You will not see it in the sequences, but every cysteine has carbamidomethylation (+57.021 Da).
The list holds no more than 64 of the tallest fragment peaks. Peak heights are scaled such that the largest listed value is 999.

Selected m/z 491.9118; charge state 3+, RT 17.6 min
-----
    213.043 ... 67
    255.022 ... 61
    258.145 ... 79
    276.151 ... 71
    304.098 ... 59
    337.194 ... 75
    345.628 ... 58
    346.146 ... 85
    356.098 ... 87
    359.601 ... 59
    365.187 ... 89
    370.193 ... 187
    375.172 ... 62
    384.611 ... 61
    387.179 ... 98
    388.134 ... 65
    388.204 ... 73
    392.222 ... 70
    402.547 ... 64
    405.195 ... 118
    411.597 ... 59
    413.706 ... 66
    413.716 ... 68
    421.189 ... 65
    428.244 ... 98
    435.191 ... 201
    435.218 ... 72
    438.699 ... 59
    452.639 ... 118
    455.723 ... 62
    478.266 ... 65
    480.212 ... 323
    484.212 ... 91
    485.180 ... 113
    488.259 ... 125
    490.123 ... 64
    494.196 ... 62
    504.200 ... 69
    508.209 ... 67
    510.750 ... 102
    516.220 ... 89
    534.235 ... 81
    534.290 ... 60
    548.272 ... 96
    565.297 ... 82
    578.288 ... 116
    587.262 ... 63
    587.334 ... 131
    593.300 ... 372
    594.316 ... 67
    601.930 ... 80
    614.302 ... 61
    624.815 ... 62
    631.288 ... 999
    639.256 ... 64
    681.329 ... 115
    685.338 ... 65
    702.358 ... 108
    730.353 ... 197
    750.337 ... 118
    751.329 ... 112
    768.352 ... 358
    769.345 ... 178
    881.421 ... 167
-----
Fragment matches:
mz,ion
258.15,y2-H2O
276.15,y2
387.18,y3-H2O
388.13,internal EEE
388.20,internal HLH
405.20,y3
413.71,b7-NH3 2+
480.21,internal DNIH
485.18,internal PEEE
516.22,y4-H2O
534.24,y4
593.30,b5
614.30,y10-H2O 2+
631.29,y5
750.34,y6-H2O
768.35,y6
881.42,y7
Candidate: LDNIHLHPEEEK
Est. probability: 0.98
Chemical formula: C64H100N18O22
Precursor mass error: -8.4 ppm
Matched intensity: 44%
Bond coverage: 6 of 11
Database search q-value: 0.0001
Observed mass: 1472.714 Da

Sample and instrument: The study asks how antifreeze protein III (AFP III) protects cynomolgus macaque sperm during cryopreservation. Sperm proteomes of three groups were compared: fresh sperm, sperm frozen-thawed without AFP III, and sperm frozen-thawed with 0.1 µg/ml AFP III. Digested with trypsin. Which instrument? timsTOF Pro.